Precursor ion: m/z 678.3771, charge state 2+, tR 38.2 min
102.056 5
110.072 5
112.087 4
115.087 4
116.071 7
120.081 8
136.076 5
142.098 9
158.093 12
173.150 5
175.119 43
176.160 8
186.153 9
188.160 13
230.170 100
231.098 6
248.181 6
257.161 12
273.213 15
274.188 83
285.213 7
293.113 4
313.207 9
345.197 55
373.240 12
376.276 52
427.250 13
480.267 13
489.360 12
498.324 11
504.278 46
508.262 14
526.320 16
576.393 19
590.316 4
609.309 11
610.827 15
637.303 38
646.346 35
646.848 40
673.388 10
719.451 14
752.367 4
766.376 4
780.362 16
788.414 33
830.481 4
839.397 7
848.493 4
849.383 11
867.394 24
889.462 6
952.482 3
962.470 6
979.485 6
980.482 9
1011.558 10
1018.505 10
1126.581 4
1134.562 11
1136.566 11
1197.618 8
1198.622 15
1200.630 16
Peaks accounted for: [(230.170, "whole tag"), (345.197, "b1"), (376.276, "y1"), (637.303, "b3"), (867.394, "b5"), (576.393, "y3"), (780.362, "b4"), (719.451, "y4"), (508.262, "b2"), (480.267, "a2"), (489.360, "y2"), (609.309, "a3"), (849.383, "b5-H2O"), (1011.558, "y6"), (980.482, "b6"), (839.397, "a5"), (962.470, "b6-H2O"), (136.076, "Imm-Y"), (102.056, "Imm-E"), (752.367, "a4"), (848.493, "y5"), (830.481, "y5-H2O"), (952.482, "a6")]
Call: (tmt)-DYEE(me)SIK(tmt) (prob. 0.90)
Mods: a TMT 6/10/11-plex tag on the N-terminus, methylation on E4 and a TMT 6/10/11-plex tag on K7
Elemental formula: C55[13C]8H100N10[15N]2O20
Monoisotopic mass: 1354.7386 Da
Precursor mass error: +0.8 ppm
Backbone bonds with an ion: 6 of 6
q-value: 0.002
Neutral mass: 1354.740 Da
Stretches of unproven order: none

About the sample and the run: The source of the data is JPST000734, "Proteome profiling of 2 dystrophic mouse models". The sample originates from Mus musculus. Sample conditions: strain: C57BL/6 background; material: tibialis anterior muscle; health: mixed: healthy and Duchenne muscular dystrophy models; time: 16 weeks of age; multiplexed genotypes: wild type, mdx, mdx52 (3 mice each); fraction: IEF fraction 38. Digestion enzyme: trypsin. Which instrument and fragmentation? Q Exactive and HCD.